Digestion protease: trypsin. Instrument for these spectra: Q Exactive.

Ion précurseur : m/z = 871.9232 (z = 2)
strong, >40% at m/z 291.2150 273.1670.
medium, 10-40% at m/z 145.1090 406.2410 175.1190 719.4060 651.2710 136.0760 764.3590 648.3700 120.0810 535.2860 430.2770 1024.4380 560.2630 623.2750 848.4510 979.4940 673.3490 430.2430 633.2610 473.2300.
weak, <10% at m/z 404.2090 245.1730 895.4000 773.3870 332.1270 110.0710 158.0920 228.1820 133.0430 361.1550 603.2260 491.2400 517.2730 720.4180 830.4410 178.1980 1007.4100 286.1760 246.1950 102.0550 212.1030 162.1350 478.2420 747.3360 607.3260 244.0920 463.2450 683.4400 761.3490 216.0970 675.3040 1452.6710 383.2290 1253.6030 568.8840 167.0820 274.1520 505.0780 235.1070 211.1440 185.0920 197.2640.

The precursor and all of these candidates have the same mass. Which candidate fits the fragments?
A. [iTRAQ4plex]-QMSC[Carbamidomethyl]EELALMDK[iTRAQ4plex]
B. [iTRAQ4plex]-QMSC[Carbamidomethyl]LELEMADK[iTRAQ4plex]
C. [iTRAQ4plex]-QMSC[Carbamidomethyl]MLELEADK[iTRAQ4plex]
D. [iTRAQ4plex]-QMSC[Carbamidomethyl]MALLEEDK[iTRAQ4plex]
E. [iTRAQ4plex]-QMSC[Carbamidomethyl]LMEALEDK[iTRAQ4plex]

Answer: E
Matched fragment ions of the b and y series: 6 for A, 8 for B, 10 for C, 7 for D and 14 for E.

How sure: very high, 99%
Assigned peaks: 102.06 (immonium E); 133.04 (immonium C(cam)); 145.11 (tag ion); 245.17 (a1); 273.17 (b1); 291.22 (y1); 332.13 (int. MEA); 361.16 (int. SC[Carbamidomethyl]L); 404.21 (b2); 406.24 (y2); 463.25 (a3); 473.23 (b3-H2O); 491.24 (b3); 517.27 (y3-H2O); 535.29 (y3); 623.28 (a4); 633.26 (b4-H2O); 648.37 (y4); 651.27 (b4); 719.41 (y5); 747.34 (b5-NH3); 764.36 (b5); 830.44 (y6-H2O); 848.45 (y6); 895.40 (b6); 979.49 (y7); 1007.41 (b7-NH3); 1024.44 (b7); 1452.67 (y11-H2O)